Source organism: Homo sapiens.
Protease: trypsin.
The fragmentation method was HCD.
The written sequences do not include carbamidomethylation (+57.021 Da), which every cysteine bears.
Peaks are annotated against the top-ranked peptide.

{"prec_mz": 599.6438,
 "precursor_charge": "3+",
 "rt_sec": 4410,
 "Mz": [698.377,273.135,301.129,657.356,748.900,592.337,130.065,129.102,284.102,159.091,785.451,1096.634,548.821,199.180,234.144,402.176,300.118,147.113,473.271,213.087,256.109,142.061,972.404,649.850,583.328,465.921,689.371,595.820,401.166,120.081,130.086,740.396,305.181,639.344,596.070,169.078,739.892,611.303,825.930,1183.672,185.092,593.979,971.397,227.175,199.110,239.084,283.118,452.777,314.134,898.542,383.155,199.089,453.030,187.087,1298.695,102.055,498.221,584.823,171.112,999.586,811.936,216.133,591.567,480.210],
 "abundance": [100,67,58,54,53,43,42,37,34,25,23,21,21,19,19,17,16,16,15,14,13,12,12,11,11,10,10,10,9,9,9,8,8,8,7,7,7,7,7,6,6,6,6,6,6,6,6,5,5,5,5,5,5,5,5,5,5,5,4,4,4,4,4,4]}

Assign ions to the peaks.
m/z 147.113: y1 +K
m/z 234.144: y2 +S
m/z 305.181: y3 +A
m/z 473.271: y5 +PA
m/z 657.356: y7 +PS
m/z 785.451: y8 +K
m/z 898.542: y9 +I
m/z 999.586: y10 +T
m/z 1096.634: y11 +P
m/z 548.821: y11++
m/z 1183.672: y12 +S
m/z 592.337: y12++
m/z 1298.695: y13 +D
m/z 649.850: y13++
m/z 698.377: y14++ +P
m/z 465.921: y14+++
m/z 748.900: y15++ +T
m/z 301.129: b2 +NW
m/z 402.176: b3 +T
m/z 129.102: y1-H2O
m/z 130.086: y1-NH3
m/z 216.133: y2-H2O
m/z 639.344: y7-H2O
m/z 583.328: y12-H2O++
m/z 689.371: y14-H2O++
m/z 739.892: y15-H2O++
m/z 283.118: b2-H2O
m/z 284.102: b2-NH3
m/z 273.135: a2
m/z 171.112: internal TP-CO
m/z 185.092: internal SP
m/z 199.110: internal TP
m/z 213.087: internal PD
m/z 300.118: internal PDS
m/z 314.134: internal TPD
m/z 401.166: internal TPDS
m/z 498.221: internal PDSPT
m/z 611.303: internal PDSPTI
m/z 159.091: imm W
m/z 740.396: y15-H2O++ isotope

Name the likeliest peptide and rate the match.
NWTPDSPTIKPSPAASK
Match probability: 99%
Could also be: nothing close